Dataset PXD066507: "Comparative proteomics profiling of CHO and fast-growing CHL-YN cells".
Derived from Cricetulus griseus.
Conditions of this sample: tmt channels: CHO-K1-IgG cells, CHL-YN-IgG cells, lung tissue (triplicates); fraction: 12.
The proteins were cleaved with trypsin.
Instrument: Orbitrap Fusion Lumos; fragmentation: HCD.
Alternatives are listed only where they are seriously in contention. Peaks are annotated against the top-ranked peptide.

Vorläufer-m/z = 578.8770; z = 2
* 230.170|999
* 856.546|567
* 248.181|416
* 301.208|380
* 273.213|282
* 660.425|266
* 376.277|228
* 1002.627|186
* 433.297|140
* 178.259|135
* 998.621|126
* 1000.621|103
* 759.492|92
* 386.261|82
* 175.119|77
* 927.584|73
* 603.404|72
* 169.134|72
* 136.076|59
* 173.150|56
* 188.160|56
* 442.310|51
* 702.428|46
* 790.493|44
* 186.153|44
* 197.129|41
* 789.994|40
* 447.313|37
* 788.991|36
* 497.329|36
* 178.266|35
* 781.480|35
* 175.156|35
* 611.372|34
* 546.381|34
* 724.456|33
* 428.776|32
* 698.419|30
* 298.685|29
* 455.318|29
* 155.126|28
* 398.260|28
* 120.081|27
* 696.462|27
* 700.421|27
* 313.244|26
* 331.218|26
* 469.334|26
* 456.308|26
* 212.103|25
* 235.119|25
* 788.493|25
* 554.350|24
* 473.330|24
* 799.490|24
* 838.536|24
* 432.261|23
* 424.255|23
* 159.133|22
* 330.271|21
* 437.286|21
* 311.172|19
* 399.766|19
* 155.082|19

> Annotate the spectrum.
376.28 is y1, 433.30 is y2, 546.38 is y3, 603.40 is y4, 660.43 is y5, 759.49 is y6, 856.55 is y7, 428.78 is y7^2, 301.21 is b1, 398.26 is b2, 497.33 is b3, 554.35 is b4, 611.37 is b5, 724.46 is b6, 781.48 is b7, 273.21 is a1, 469.33 is a3, 696.46 is a6, 169.13 is int. PV-28, 197.13 is int. PV, 311.17 is int. PVGG, 424.26 is int. PVGGL, 230.17 is tag ion

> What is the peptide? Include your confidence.
1) (tmt)-APVGGLGK(tmt): high